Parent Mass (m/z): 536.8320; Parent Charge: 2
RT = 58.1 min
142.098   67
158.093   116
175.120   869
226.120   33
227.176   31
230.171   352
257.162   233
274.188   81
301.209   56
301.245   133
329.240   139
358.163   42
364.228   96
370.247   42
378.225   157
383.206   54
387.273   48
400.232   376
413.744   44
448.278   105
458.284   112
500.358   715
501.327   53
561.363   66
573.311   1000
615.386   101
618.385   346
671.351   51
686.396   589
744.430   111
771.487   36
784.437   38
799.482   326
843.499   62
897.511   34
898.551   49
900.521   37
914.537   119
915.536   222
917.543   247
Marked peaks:
175.120  y1 +R
274.188  y2 +V
387.273  y3 +I
500.358  y4 +I
615.386  y5 +D
744.430  y6 +E
329.240  b1 +[TMT6plex]-V
458.284  b2 +E
573.311  b3 +D
686.396  b4 +I
799.482  b5 +I
898.551  b6 +V
158.093  y1-NH3
257.162  y2-NH3
370.247  y3-NH3
301.245  a1
771.487  a5
227.176  int II
358.163  int EDI
230.171  cleaved tag
Rank 1: [TMT6plex]-VEDIIVR
ID confidence: firm
Alternatives: none close
Mods: a TMT 6/10/11-plex tag on the N-terminus
Calculated mass: 1071.6491 Da
Mass error: +0.3 ppm
Intensity explained: 69%
Bonds covered: 6 of 6
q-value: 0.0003
From protein: Z band alternatively spliced PDZ-motif protein 67, isoform G (Zasp67, Q9VT49)
Location: 47-53
Observed mass: 1071.649 Da

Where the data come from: The sample was sourced from Drosophila melanogaster. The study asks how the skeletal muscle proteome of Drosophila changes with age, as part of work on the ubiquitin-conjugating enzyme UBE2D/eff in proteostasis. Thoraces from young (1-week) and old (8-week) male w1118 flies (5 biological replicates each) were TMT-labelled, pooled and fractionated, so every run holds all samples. Protease used: trypsin. How were the spectra acquired? On Orbitrap Fusion, using HCD.